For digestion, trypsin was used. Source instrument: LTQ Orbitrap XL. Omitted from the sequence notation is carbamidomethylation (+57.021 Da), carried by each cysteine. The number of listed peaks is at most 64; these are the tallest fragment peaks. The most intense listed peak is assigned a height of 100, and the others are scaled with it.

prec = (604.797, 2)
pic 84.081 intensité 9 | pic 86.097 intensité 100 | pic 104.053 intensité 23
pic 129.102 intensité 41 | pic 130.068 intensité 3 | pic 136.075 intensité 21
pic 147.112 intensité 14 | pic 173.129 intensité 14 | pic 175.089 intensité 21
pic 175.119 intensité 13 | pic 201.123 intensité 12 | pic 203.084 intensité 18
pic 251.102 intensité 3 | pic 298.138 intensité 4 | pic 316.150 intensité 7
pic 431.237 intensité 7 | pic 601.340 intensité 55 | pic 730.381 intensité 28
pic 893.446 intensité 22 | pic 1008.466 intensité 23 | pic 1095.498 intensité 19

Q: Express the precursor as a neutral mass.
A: 1207.579 Da [(m/z − 1.00728) × 2].

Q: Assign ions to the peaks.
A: imm(L/I) at 86.10 | imm(Y) at 136.08 | a2 at 173.13 | y1 at 175.12 | b2 at 201.12 | b3-H2O at 298.14 | b3 at 316.15 | y4 at 431.24 | y6 at 601.34 | y7 at 730.38 | y8 at 893.45 | y9 at 1008.47 | y10 at 1095.50

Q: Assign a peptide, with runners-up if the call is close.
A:
#1 LSDYEGLQAGR (0.99)

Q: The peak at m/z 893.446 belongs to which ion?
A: The annotation at m/z 893.446 is y8, which stands for the last 8 residues (YEGLQAGR), charge 1+.

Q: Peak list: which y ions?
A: y1, y4, y6, y7, y8, y9 and y10.